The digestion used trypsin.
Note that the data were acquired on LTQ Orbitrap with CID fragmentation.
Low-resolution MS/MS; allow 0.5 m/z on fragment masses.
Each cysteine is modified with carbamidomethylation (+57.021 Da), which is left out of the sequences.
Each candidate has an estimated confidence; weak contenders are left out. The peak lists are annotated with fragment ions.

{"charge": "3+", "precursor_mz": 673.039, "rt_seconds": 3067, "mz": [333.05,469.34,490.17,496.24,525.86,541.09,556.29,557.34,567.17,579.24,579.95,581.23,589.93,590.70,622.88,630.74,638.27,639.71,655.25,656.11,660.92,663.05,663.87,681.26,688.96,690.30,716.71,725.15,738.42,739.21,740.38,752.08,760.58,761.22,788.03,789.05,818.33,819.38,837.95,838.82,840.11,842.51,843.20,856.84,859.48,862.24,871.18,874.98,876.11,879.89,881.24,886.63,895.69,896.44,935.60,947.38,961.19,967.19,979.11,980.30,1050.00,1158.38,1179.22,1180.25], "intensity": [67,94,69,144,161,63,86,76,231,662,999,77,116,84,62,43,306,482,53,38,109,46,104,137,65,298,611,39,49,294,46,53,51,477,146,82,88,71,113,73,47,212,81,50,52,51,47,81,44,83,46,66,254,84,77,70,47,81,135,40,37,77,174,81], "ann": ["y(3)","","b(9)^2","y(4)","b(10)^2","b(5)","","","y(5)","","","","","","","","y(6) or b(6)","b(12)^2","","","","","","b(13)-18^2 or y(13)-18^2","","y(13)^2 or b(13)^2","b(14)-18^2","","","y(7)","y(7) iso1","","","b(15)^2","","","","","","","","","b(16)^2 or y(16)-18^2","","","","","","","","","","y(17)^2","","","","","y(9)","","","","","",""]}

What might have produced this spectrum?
{"LLSLNPELVAEVTAAYGEK": "near certain"}

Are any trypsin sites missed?
No.

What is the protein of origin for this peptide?
Polyribonucleotide nucleotidyltransferase (pnp, A0A2T5IRH4), residues 234 to 252.